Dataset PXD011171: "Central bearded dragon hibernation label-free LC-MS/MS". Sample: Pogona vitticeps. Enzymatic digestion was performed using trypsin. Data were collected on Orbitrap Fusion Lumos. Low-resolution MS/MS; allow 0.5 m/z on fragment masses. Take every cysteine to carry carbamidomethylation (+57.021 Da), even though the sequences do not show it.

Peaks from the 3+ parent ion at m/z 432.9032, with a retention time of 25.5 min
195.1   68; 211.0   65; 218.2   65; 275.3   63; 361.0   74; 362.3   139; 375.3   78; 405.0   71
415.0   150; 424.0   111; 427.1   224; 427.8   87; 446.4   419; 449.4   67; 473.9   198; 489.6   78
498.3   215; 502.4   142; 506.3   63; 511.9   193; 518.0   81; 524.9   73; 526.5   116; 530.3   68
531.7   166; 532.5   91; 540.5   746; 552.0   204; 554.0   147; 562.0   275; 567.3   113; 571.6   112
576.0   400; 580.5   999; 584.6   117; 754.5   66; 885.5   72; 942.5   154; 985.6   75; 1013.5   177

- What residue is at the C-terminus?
  Lysine [K].

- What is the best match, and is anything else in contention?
  HGKRVQANMGAK
Certainty: very strong, 99%

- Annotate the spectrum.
  218.2 = y2; 275.3 = y3; 552.0 = y10(2+); 580.5 = y11(2+); 195.1 = b2; 446.4 = b8(2+); 511.9 = b9(2+); 540.5 = b10(2+); 576.0 = b11(2+); 427.1 = p-18(3+)

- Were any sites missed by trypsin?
  It contains 2, located after K3 and R4.

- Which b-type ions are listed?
  b2, b8, b9, b10 and b11.